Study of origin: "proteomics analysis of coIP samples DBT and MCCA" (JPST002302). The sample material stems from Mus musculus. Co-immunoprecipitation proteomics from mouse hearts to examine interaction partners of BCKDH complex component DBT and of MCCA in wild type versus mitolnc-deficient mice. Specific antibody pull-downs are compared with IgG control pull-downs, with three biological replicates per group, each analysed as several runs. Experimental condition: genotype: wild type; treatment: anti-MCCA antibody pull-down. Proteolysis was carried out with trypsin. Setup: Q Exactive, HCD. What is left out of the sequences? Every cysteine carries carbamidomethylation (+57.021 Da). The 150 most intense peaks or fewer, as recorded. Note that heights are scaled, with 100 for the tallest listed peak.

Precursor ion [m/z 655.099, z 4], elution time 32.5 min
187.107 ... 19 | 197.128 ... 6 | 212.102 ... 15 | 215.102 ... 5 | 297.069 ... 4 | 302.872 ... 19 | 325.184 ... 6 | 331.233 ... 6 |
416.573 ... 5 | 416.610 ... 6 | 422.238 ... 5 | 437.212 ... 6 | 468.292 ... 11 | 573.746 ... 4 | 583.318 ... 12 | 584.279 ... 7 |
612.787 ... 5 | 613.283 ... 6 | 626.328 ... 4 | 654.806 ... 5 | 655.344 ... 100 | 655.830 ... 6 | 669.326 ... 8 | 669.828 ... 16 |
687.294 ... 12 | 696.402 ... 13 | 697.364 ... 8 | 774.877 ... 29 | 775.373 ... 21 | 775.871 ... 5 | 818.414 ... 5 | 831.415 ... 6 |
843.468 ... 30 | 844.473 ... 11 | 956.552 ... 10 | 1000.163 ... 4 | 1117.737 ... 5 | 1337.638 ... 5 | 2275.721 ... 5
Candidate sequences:
- DVQAM[Oxidation]HKPVSDLPNLLFLDHALK	90%
Mods: oxidation on M5 | Monoisotopic mass: 2616.3734 Da | Explained intensity: 51% | Cleavages seen: 10 of 22 | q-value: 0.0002 | Protein match: Nebulette (Nebl, B7ZCI2) | Protein's organism: Mus musculus | Neutral mass: 2616.367 Da | Order not fixed by the main ion series: D1-V2, Q3-D11, P13-N14, A21-K23
Ion assignments: a2 187.107 | internal-PV 197.128 | internal-PN 212.102 | b2 215.102 | internal-LPN 325.184 | y3 331.233 | y7++ 422.238 | internal-LDHA 437.212 | y4 468.292 | y5 583.318 | b11++ 612.787 | b12++ 669.326 | y6 696.402 | b14++ 774.877 | b14++ 13C 775.373 | b14++ 13C2 775.871 | b15++ 831.415 | y7 843.468 | y7 13C 844.473 | y8 956.552 | b12 1337.638